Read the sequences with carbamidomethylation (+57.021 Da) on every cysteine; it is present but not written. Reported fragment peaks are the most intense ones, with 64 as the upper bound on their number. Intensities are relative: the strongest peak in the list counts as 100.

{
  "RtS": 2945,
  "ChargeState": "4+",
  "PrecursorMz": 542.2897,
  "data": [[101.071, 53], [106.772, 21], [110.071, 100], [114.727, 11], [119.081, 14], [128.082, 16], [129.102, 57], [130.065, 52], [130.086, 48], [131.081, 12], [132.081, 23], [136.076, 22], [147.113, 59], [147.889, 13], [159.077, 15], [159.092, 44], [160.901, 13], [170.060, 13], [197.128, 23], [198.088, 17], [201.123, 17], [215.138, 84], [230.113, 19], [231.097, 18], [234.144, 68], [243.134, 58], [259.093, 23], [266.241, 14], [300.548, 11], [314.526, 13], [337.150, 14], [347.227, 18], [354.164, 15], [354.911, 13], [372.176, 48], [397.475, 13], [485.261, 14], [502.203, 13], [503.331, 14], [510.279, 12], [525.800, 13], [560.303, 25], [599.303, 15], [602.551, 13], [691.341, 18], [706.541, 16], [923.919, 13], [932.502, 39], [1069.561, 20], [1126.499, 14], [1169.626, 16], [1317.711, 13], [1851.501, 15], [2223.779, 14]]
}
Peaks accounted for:
m/z 101.071: immonium Q
m/z 110.071: immonium H
m/z 129.102: y_1-H2O
m/z 130.086: y_1-NH3
m/z 147.113: y_1
m/z 201.123: internal-IS
m/z 215.138: a_2
m/z 230.113: internal-TQ
m/z 231.097: internal-EE-CO
m/z 234.144: y_2
m/z 243.134: b_2
m/z 259.093: internal-EE
m/z 347.227: y_3
m/z 354.164: b_3-H2O
m/z 372.176: b_3
m/z 485.261: b_4
m/z 599.303: b_5
m/z 932.502: y_8
m/z 1069.561: y_9
Leading candidate: IEELNTQVAVHSEQIQISK (prob. 99%)
Formula: C93H156N26O33
Calculated monoisotopic mass: 2165.1328 Da
Backbone bonds with an ion: 9 of 18
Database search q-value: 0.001
Protein's organism: Mus musculus
Precursor neutral mass: 2165.130 Da
Stretches of unproven order: I1-E2, T6-V10, S12-Q16

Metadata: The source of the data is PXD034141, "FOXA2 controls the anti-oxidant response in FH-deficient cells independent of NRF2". The origin of the sample is Mus musculus. The sample was digested using trypsin. The peptide ions were fragmented by HCD; the mass spectrometer was Q Exactive HF.